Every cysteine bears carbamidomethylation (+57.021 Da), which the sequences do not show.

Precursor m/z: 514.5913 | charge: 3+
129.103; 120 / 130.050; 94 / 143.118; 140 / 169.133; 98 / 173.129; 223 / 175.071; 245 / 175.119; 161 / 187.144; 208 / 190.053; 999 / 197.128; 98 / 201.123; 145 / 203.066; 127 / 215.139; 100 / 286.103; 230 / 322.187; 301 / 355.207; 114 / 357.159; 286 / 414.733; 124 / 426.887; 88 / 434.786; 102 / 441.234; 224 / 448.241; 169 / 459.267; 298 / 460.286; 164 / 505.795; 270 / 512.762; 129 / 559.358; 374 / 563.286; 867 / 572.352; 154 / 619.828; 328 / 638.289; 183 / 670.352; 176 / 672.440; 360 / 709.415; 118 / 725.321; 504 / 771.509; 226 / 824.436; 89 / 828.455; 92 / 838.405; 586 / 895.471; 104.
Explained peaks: 175.119 = y1 +R, 459.267 = y4 +ANV, 572.352 = y5 +I, 709.415 = y6 +H, 355.207 = y6^2, 824.436 = y7 +D, 895.471 = y8 +A, 448.241 = y8^2, 512.762 = y9^2 +E, 563.286 = y10^2 +T, 619.828 = y11^2 +L, 670.352 = y12^2 +T, 203.066 = b2 +DS, 286.103 = b3-H2O, 175.071 = a2, 322.187 = internal-HIA
Peptide: DSTLTEADHIANVR
Chance of being right: 99%
Calculated monoisotopic mass: 1540.7481 Da | Explained intensity: 38% | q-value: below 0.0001
Probably mixed in: CPVIVLTAR, 2+, precursor 514.80. Ions: 357.159 = b3, 460.286 = y4, 559.358 = y5, 672.440 = y6, 771.509 = y7

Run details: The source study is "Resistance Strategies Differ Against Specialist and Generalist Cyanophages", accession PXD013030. The sample: organism: Synechococcus; treatment: cyanophage infection. Cleaved with trypsin. Fragmentation: HCD; instrument: Q Exactive.